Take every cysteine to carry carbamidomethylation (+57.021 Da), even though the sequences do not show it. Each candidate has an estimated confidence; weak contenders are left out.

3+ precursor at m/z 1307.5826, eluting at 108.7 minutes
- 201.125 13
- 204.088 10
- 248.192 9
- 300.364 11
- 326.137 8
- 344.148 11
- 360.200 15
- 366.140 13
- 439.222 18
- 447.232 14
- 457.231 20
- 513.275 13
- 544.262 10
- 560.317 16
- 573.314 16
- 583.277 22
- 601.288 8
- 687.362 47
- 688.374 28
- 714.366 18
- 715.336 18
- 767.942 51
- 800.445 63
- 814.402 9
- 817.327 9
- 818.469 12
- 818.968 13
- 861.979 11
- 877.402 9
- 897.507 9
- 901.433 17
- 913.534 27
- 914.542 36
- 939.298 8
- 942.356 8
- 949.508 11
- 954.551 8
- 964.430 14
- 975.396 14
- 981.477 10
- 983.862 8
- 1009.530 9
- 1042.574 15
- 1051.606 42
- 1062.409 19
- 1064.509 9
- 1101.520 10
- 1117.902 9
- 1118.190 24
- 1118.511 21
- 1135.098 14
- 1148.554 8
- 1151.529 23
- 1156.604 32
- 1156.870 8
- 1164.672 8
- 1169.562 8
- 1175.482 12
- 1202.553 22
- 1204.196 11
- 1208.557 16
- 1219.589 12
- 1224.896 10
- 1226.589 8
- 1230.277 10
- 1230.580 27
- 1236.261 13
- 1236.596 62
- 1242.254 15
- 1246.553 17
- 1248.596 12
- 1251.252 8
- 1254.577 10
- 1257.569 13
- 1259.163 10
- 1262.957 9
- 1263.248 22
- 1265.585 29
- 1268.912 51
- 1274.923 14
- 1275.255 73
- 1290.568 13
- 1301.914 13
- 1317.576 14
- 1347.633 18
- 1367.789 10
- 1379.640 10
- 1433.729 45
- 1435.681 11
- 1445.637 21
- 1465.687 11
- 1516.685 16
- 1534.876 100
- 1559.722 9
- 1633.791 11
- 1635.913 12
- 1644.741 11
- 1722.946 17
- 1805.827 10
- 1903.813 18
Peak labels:
201.125  b_2
360.200  y_3
447.232  y_4
560.317  y_5
688.374  y_6
767.942  y_14^2
818.469  y_15^2
818.968  y_15^2 isotope
861.979  y_16^2
897.507  y_17^2
914.542  y_8
1051.606  y_9
1164.672  y_10
1274.923  precursor-H3PO4^3
1301.914  precursor-NH3^3
1433.729  y_27^2
1534.876  y_14
1635.913  y_15
1722.946  y_16
Best match: TVSS[Phospho]DGCST[Phospho]PSREEGGCSLASTPATTLHLLQLSGQR
ID confidence: 25%
Runners-up: TVS[Phospho]SDGCST[Phospho]PSREEGGCSLASTPATTLHLLQLSGQR 20%; TVS[Phospho]S[Phospho]DGCSTPSREEGGCSLASTPATTLHLLQLSGQR 10%; TVSS[Phospho]DGCS[Phospho]TPSREEGGCSLASTPATTLHLLQLSGQR 10%; another sequence or form 35%
Neutral mass: 3919.726 Da

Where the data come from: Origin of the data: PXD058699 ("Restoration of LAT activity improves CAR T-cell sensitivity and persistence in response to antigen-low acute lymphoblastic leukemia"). The sample material stems from Homo sapiens. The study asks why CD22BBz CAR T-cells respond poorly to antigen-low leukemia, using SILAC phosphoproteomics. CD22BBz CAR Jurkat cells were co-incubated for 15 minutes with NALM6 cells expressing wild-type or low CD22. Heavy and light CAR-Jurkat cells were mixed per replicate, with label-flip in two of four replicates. Experimental condition: strain: Jurkat (CD22BBz CAR clone) co-incubated with NALM6; material: cells; time: 15 min co-incubation; extract: phosphopeptides (TiO2 and Fe-NTA enrichment); fraction: high pH fraction 11. The peptides result from digestion with trypsin. Instrument: Q Exactive HF-X, HCD.